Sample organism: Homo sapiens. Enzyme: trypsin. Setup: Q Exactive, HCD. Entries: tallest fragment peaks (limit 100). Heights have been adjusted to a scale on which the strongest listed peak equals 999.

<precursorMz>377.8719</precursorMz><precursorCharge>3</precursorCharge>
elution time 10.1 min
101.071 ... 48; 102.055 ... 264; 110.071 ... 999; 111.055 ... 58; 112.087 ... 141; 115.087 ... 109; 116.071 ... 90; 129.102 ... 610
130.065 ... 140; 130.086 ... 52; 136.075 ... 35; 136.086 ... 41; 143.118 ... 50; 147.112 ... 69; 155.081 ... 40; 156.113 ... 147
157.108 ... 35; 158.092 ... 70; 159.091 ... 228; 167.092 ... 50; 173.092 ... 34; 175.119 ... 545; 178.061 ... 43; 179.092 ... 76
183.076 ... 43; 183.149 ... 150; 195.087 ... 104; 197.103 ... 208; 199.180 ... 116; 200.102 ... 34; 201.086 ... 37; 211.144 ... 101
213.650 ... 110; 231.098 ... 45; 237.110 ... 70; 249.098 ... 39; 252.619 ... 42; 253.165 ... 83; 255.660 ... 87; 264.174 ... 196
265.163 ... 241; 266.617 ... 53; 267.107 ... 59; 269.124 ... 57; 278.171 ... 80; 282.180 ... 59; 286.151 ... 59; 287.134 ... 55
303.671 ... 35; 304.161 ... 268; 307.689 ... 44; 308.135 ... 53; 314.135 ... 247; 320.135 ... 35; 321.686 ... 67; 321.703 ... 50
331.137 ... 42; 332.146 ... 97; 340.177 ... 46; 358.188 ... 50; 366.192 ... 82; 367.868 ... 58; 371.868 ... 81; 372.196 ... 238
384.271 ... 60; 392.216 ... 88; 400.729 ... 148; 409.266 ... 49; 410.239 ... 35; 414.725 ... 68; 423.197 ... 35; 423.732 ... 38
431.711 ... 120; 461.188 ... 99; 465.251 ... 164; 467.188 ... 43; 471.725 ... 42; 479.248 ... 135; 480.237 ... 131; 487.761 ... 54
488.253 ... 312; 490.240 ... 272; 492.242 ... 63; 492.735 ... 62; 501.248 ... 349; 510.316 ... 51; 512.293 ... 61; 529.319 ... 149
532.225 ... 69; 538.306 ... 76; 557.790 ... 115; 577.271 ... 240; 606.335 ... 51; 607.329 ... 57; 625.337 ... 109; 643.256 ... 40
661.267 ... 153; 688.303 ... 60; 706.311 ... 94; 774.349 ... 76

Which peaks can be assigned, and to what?
102.055: Imm-E
112.087: Imm-R-NH3
157.108: y1-H2O
158.092: y1-NH3
159.091: Imm-W
175.119: y1
213.650: b3 2+
237.110: y3-NH3 2+
253.165: b2-NH3
278.171: b4 2+
286.151: y2-H2O
287.134: y2-NH3
304.161: y2
321.686: b5 2+
340.177: y7 3+
371.868: precursor-H2O 3+
372.196: precursor-NH3 3+
409.266: b3-NH3
414.725: b6 2+
423.197: y6-NH3 2+
431.711: y6 2+
479.248: b7 2+
490.240: y3
501.248: y7-NH3 2+
538.306: b4-NH3
577.271: y4
625.337: b5-NH3
688.303: y5-H2O
706.311: y5

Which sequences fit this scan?
LRRESWER
Match confidence: confident, 99%